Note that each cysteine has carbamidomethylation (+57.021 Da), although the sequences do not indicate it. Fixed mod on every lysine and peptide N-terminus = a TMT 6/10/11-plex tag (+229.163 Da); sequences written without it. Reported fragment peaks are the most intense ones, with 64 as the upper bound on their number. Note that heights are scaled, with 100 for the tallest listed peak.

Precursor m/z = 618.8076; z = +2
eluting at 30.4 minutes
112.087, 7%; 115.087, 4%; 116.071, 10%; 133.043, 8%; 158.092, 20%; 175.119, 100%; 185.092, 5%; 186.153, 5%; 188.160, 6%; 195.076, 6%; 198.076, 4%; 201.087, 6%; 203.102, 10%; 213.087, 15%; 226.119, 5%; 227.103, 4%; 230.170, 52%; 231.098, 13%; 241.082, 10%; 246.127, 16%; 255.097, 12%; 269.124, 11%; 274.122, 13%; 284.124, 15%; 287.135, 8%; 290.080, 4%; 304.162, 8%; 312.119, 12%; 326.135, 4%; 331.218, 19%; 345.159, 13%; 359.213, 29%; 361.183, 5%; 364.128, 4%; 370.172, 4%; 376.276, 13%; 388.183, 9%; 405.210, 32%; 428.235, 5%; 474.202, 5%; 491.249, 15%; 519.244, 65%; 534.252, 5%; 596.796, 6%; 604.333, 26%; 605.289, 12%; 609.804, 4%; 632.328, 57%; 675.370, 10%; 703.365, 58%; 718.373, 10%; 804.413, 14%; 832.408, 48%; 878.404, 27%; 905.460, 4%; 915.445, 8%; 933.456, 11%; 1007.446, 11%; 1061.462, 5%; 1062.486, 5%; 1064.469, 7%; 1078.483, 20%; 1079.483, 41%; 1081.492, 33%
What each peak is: 175.12 -> y1+ | 519.24 -> b2+ | 703.37 -> b4+ | 632.33 -> b3+ | 230.17 -> tag ion | 832.41 -> b5+ | 405.21 -> y3+ | 359.21 -> b1+ | 878.40 -> y7+ | 604.33 -> a3+ | 158.09 -> y1-NH3+ | 331.22 -> a1+ | 246.13 -> int(CL-CO) | 491.25 -> a2+ | 213.09 -> int(ET-H2O) | 804.41 -> a5+ | 274.12 -> int(CL) | 231.10 -> int(ET) | 345.16 -> int(CLA) | 605.29 -> y5+ | 933.46 -> b6+ | 203.10 -> int(ET-CO) | 718.37 -> y6+ | 675.37 -> a4+ | 388.18 -> y3-NH3+ | 287.14 -> y2-NH3+ | 304.16 -> y2+ | 915.45 -> b6-H2O+ | 133.04 -> imm(C(cam)) | 112.09 -> imm(R-NH3) | 201.09 -> int(AE) | 534.25 -> y4+ | 474.20 -> int(CLAE) | 905.46 -> a6+ | 609.80 -> prec-H2O++
ID: ECLAETER
Confidence: 99%
Chemical formula: C47[13C]4H86N13[15N]O19S
Precursor error: -1.0 ppm
Share of listed intensity explained: 73%
Precursor neutral mass: 1235.601 Da

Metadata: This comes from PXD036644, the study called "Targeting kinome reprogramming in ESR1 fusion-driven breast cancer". The study's record names Homo sapiens and Mus musculus. Sample conditions: material: patient-derived xenograft tumor; clinical group: ER-positive breast cancer; fraction: 04. Enzyme used for proteolysis: trypsin. Acquired on LTQ Orbitrap with HCD.